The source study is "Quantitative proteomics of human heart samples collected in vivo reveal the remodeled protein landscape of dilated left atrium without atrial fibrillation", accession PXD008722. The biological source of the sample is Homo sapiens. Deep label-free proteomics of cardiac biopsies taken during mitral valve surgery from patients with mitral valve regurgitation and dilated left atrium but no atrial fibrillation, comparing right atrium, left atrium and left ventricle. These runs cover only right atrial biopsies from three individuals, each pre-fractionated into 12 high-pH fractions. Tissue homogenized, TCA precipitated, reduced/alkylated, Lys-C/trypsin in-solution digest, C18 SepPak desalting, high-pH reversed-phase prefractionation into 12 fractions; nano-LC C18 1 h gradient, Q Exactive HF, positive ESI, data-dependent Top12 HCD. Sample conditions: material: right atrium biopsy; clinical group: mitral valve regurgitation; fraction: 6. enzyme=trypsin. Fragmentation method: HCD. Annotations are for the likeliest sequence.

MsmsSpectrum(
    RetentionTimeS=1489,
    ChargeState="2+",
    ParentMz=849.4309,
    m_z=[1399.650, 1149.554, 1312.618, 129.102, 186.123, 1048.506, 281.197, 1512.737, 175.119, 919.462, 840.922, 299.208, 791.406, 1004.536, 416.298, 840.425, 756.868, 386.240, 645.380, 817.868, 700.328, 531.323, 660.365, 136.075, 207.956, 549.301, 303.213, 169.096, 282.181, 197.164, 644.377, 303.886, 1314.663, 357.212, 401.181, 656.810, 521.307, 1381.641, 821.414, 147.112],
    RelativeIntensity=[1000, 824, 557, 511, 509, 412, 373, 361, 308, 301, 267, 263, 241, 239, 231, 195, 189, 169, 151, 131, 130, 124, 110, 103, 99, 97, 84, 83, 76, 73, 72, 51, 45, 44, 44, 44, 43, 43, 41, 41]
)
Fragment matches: y1 (175.119), y2 (303.213), y3 (416.298), y4 (531.323), y5 (660.365), y6 (791.406), y7 (919.462), y8 (1048.506), y9 (1149.554), y10 (1312.618), y10++ (656.810), y11 (1399.650), y11++ (700.328), y12 (1512.737), y12++ (756.868), b2 (186.123), b3 (299.208), b4 (386.240), b5 (549.301), y11-H2O (1381.641), b2-NH3 (169.096), b3-H2O (281.197), b3-NH3 (282.181), a5 (521.307), parent-H2O++ (840.425), parent-NH3++ (840.922), internal-DLK (357.212), immonium Y (136.075)
Peptide call: GKLSYTQ[Deamidated]QMEDLKR
Confidence in the match: almost certain, 98%
Modifications: deamidation on Q7
Calculated mass: 1696.8454 Da
Error: +1.1 ppm
Backbone bonds with an ion: 12 of 13
Protein match: Myosin-6 (MYH6, P13533)
Taxon: Homo sapiens
Precursor neutral mass: 1696.847 Da
Residues whose order the peaks leave open: G1-K2